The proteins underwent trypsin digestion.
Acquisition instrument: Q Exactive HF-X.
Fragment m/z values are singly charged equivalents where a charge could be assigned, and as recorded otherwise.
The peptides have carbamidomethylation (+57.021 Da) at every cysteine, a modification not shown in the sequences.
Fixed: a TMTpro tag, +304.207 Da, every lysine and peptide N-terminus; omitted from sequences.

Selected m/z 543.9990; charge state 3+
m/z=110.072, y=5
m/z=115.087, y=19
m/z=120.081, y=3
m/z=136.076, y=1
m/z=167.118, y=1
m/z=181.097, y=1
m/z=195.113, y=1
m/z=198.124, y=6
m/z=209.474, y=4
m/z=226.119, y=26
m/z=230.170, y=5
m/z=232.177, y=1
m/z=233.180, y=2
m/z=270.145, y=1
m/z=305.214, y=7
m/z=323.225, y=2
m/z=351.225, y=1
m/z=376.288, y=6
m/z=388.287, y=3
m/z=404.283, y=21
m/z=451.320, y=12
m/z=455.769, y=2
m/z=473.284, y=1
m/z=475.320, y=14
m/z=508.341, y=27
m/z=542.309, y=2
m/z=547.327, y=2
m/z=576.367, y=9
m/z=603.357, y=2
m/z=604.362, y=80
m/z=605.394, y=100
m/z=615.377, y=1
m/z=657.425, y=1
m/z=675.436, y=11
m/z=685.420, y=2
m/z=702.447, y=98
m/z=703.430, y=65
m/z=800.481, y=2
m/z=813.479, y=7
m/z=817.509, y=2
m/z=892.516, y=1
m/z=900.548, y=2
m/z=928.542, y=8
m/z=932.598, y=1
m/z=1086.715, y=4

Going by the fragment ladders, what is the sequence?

With m/z 543.9990 and charge 3+, the precursor has a neutral mass of 1628.975 Da.

y series (read from the C-terminus; start 19.018, water plus a proton):
y1 451.320: +432.302 = K(+304.21)
y2 508.341: +57.021 = G
y3 605.394: +97.053 = P
y4 702.447: +97.053 = P
Subtracting the last y ion from MH+: 927.54 = an unread stretch

The b series is read from the N-terminus and starts from a proton (1.007):
b1 404.283: +403.276 = V with the terminal +304.21
b2 475.320: +71.037 = A
b3 604.362: +129.042 = E
b4 703.430: +99.068 = V
b5 800.481: +97.051 = P
b6 928.542: +128.061 = Q

VAEVPQPPGK is the matched peptide, and its calculated mass is 1628.975 Da.

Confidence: 99%
Explained peaks: 167.118 internal PP-CO | 195.113 internal PP | 198.124 internal PQ-CO | 226.119 internal PQ | 305.214 intact tag | 376.288 a(1) | 404.283 b(1) | 451.320 y(1) | 455.769 y(6)-NH3++ | 475.320 b(2) | 508.341 y(2) | 576.367 a(3) | 604.362 b(3) | 605.394 y(3) | 675.436 a(4) | 685.420 b(4)-H2O | 702.447 y(4) | 703.430 b(4) | 800.481 b(5) | 813.479 y(5)-NH3 | 900.548 a(6) | 928.542 b(6)